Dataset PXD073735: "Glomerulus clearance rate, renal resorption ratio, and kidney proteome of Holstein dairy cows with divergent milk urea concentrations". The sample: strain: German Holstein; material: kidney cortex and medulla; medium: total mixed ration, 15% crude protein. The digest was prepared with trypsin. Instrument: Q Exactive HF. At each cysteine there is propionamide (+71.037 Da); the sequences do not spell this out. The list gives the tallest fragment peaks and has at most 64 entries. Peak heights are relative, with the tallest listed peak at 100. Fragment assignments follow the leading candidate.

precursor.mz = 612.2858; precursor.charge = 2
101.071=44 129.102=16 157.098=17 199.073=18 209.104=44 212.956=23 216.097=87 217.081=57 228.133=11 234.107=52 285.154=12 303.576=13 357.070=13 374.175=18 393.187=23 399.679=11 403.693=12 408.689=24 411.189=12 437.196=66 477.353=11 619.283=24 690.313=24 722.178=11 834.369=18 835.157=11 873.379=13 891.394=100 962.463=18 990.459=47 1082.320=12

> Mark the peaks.
234.107 y2 +QS
209.104 b2 +HA
393.187 b4 +PS
619.283 b6 +PE
690.313 b7 +A
374.175 b8^2 +G
834.369 b9 +S
891.394 b10 +G
990.459 b11 +V
216.097 y2-H2O
217.081 y2-NH3
408.689 b9-H2O^2
873.379 b10-H2O
437.196 b10-H2O^2
962.463 a11
129.102 internal-GV-CO
157.098 internal-GV
228.133 internal-VQ
285.154 internal-GVQ
411.189 internal-PSPE
101.071 imm Q

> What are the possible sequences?
HAPSPEAGSGVQS - 0.99